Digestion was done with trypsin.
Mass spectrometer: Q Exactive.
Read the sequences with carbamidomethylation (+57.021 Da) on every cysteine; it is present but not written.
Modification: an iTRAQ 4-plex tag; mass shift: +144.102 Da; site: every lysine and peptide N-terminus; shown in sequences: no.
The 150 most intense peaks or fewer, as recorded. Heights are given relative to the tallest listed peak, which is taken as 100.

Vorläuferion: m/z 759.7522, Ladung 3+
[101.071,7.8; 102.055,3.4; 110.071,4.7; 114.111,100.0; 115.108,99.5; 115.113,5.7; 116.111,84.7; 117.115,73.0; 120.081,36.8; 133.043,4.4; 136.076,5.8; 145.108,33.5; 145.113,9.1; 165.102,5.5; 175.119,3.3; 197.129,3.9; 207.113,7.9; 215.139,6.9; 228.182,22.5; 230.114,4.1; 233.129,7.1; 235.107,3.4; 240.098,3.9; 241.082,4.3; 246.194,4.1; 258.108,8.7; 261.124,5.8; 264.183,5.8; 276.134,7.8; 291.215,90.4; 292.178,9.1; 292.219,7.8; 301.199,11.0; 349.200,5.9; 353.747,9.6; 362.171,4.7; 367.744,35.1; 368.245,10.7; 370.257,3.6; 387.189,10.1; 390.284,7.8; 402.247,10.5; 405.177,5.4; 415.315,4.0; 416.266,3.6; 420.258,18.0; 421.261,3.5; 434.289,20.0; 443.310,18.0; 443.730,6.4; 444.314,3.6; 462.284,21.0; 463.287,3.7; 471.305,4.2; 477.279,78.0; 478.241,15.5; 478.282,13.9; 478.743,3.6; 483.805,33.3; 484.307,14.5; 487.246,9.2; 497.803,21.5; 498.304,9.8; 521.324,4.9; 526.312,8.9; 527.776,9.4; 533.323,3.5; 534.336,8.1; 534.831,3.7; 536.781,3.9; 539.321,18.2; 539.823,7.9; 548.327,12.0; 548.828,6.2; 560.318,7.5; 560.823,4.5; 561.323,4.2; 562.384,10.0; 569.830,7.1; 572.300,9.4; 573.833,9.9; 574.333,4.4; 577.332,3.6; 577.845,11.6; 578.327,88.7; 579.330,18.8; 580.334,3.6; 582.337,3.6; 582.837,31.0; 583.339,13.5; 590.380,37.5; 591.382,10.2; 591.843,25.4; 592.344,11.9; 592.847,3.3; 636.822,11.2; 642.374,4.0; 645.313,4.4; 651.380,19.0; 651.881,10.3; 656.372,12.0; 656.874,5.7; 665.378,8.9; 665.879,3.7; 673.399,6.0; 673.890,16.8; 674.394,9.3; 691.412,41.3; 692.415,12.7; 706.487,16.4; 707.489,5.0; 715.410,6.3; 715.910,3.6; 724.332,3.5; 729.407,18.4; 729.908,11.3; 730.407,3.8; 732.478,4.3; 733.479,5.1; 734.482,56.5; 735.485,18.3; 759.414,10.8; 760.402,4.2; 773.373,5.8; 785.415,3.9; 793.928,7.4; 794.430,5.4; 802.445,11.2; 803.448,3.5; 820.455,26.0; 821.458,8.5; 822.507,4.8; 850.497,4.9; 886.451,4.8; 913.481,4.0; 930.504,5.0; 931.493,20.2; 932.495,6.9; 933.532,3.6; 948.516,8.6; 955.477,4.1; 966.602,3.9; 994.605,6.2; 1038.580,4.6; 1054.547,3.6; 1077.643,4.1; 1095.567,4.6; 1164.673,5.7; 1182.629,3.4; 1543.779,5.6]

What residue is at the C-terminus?
Lysine (K).

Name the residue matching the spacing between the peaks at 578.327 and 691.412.
That is a gap of 113.085, so it matches leucine or isoleucine (L/I) (residue mass 113.084).

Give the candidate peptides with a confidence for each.
  FGLKPYTSFQELTGEK (prob. 99%)

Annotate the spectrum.
- imm(Q), 101.071
- imm(E), 102.055
- reporter, 114.111
- reporter, 115.108
- reporter, 115.113
- reporter, 116.111
- reporter, 117.115
- imm(F), 120.081
- imm(Y), 136.076
- whole tag, 145.108
- internal-LT-H2O, 197.129
- internal-SF-CO, 207.113
- internal-LT, 215.139
- internal-QE-CO, 230.114
- internal-PY-CO, 233.129
- internal-SF, 235.107
- internal-QE-H2O, 240.098
- internal-QE, 258.108
- internal-PY, 261.124
- a1, 264.183
- internal-FQ, 276.134
- y1, 291.215
- b1, 292.178
- y1 13C, 292.219
- b2, 349.200
- internal-PYT, 362.171
- b4++, 367.744
- b4++ 13C, 368.245
- internal-KP, 370.257
- y2-H2O, 402.247
- internal-FQE, 405.177
- y2, 420.258
- y2 13C, 421.261
- a3, 434.289
- internal-GLK, 443.310
- internal-GLK 13C, 444.314
- b3, 462.284
- b3 13C, 463.287
- y3, 477.279
- y3 13C, 478.282
- b6++, 497.803
- b6++ 13C, 498.304
- internal-KPY, 533.323
- b7-H2O++, 539.321
- b7-H2O++ 13C, 539.823
- b7++, 548.327
- b7++ 13C, 548.828
- y4-H2O, 560.318
- y4-H2O 13C, 561.323
- y4, 578.327
- y4 13C, 579.330
- y4 13C2, 580.334
- b8-H2O++, 582.837
- b8-H2O++ 13C, 583.339
- b8++, 591.843
- b8++ 13C, 592.344
- b8++ 13C2, 592.847
- b9-H2O++, 656.372
- b9-H2O++ 13C, 656.874
- b9++, 665.378
- b9++ 13C, 665.879
- y5-H2O, 673.399
- y5, 691.412
- y5 13C, 692.415
- a4, 706.487
- a4 13C, 707.489
- internal-PYTSFQ, 724.332
- b10++, 729.407
- b10++ 13C, 729.908
- b10++ 13C2, 730.407
- b4, 734.482
- b4 13C, 735.485
- b11-NH3++, 785.415
- b11++, 793.928
- b11++ 13C, 794.430
- y6-H2O, 802.445
- y6-H2O 13C, 803.448
- y6, 820.455
- y6 13C, 821.458
- y7-H2O, 930.504
- y7-NH3, 931.493
- y7-NH3 13C, 932.495
- y7, 948.516
- a6, 966.602
- b6, 994.605
- b7-H2O, 1077.643
- b8-H2O, 1164.673
- y12, 1543.779

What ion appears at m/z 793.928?
m/z: 793.928 | Ion: b11++ | Description: the first 11 residues (FGLKPYTSFQE), charge 2+

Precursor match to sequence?
m/z calculated: 759.7545. Resulting error: -3.1 ppm.

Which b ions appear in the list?
b1, b2, b3, b4, b6, b7, b8, b9, b10 and b11.

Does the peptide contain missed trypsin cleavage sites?
None.